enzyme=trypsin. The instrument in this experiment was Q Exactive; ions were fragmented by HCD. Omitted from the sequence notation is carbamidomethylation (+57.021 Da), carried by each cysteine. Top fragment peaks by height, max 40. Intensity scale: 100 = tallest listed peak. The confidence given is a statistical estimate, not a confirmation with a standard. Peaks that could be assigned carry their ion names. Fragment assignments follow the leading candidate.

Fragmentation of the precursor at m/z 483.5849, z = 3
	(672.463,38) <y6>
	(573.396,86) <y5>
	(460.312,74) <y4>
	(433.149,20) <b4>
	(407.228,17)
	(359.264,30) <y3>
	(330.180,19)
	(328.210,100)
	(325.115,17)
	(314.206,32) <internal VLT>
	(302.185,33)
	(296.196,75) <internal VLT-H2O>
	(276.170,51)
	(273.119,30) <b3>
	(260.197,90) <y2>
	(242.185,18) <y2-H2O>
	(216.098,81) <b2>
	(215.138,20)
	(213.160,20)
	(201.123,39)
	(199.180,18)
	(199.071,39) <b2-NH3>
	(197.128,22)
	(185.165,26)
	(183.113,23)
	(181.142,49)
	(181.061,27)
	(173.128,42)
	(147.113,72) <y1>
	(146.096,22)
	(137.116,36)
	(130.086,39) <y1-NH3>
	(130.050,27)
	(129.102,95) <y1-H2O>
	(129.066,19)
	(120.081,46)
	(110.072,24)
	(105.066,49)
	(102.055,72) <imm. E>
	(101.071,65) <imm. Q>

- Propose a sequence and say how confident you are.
  1) SQGCSEQVLTVLK	0.99